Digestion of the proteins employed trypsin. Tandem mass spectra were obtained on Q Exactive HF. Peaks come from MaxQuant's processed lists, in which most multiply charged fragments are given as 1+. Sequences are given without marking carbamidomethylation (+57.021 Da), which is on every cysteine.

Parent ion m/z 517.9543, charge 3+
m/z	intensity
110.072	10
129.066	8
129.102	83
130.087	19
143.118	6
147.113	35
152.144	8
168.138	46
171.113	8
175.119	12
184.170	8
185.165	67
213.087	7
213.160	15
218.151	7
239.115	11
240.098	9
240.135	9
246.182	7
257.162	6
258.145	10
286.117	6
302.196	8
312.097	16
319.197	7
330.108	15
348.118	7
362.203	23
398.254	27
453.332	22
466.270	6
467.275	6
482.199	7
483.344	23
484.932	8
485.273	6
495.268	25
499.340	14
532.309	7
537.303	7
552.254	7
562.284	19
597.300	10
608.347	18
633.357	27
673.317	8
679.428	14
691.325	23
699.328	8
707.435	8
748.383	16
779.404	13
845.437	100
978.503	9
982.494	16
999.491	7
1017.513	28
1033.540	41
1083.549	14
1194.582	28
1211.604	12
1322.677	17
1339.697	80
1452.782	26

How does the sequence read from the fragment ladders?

Since the precursor at m/z 517.9543 has charge 3+, its neutral mass is 1550.841 Da.

y fragments, read from the C-terminus, starting with one water and one proton (19.018):
y1 147.113: +128.095 = K
y3 362.203: +215.090 = a gap (could be N + T, or Q + S, in either order)
y5 532.309: +170.106 = a gap (could be A + V, or G + L/I, in either order)
y6 633.357: +101.048 = T
y7 748.383: +115.026 = D
y8 845.437: +97.054 = P
y9 982.494: +137.057 = H
y10 1083.549: +101.055 = T
y11 1211.604: +128.055 = Q
y12 1339.697: +128.093 = K
y13 1452.782: +113.085 = L/I
From the last y ion up to MH+: 99.07 = V

So far the sequence reads VLKQTHPDT[170.106][215.090]K, with masses in place of the unread parts. Read L as L or I.

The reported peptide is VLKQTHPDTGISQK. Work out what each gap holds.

170.106 = GI (calculated 170.106)
215.090 = SQ (calculated 215.091)
Whole peptide: calculated 1550.842 Da, measured 1550.841.

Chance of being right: 99%
Peak identities:
immonium H	110.072
y1-H2O	129.102
y1-NH3	130.087
internal-GI-CO	143.118
y1	147.113
internal-GI	171.113
a2	185.165
internal-PD	213.087
b2	213.160
internal-TH	239.115
y2-H2O	257.162
y2-NH3	258.145
y3	362.203
y13+++	484.932
internal-KQTH	495.268
y5	532.309
y11-H2O++	597.300
y6	633.357
y7	748.383
y8	845.437
y9	982.494
y10	1083.549
y11-NH3	1194.582
y11	1211.604
y12-NH3	1322.677
y12	1339.697
y13	1452.782